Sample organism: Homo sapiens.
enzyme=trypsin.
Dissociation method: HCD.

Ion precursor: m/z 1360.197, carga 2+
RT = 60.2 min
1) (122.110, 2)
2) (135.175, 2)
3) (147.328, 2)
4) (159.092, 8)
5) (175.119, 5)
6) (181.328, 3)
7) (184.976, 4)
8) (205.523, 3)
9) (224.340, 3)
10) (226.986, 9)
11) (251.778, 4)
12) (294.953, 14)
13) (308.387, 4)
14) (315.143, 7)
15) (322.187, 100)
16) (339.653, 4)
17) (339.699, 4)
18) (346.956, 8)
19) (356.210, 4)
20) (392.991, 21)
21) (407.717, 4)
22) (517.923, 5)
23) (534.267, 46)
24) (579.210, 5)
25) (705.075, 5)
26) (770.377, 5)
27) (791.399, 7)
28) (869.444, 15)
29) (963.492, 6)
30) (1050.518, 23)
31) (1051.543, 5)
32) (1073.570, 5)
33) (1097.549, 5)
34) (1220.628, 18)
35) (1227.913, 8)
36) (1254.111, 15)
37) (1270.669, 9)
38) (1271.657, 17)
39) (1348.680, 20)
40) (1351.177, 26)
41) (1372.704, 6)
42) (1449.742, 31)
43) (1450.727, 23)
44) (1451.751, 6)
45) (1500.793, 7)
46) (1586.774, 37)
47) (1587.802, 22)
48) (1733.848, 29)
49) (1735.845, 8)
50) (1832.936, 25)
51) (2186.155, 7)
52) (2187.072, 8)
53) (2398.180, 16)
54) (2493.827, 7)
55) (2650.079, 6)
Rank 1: LVWQSSSVVFHTGAGISTASGIPDFR, 99%
Modified residues: none | Molecular formula: C123H187N33O37 | Monoisotopic mass: 2718.3766 Da | Explained intensity: 65% | Bonds covered: 13 of 25 | Precursor neutral mass: 2718.379 Da
Fragment ions: 175.119 = y1, 322.187 = y2, 534.267 = y4, 791.399 = y7, 963.492 = y9, 1050.518 = y10, 1220.628 = y12, 1348.680 = y14, 1449.742 = y15, 1586.774 = y16, 1733.848 = y17, 1832.936 = y18, 1254.111 = y24++, 1270.669 = b11, 2186.155 = b22, 2398.180 = b24, 770.377 = b7-H2O, 869.444 = b8-H2O, 1351.177 = precursor-H2O++, 315.143 = int. WQ, 159.092 = Imm-W